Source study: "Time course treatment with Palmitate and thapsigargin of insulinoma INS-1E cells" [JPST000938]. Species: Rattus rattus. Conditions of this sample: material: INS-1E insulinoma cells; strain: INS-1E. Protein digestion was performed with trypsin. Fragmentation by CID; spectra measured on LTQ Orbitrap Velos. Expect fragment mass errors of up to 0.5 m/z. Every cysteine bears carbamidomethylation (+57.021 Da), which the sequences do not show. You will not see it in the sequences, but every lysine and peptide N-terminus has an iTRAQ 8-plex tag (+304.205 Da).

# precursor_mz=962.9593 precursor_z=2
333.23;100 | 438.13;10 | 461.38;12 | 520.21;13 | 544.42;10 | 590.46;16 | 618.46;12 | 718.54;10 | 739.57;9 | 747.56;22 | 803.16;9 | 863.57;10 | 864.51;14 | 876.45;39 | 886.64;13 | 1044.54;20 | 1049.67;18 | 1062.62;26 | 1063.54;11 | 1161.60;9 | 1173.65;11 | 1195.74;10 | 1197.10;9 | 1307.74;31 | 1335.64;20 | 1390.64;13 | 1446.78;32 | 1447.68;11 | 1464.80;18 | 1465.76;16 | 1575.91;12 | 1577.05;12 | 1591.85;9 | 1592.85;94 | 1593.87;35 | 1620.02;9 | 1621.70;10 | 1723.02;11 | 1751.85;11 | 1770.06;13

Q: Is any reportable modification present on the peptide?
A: No modification to report.

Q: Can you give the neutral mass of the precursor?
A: In daltons, 1923.904, from (m/z − 1.00728) × 2.

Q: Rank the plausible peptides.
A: RESGEGEEEVADSAR (0.99)

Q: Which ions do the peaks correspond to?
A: 333.23 is y3, 618.46 is y6, 747.56 is y7, 876.45 is y8, 1062.62 is y10, 1335.64 is y13, 1464.80 is y14, 461.38 is b1, 590.46 is b2, 863.57 is b5, 1049.67 is b7, 1307.74 is b9, 739.57 is b11++, 1592.85 is b12, 1044.54 is y10-H2O, 1173.65 is y11-H2O, 1161.60 is b8-NH3, 1575.91 is b12-NH3, 1063.54 is y10 iso1, 1465.76 is y14 iso1, 1577.05 is b12-NH3 iso1, 1593.87 is b12 iso1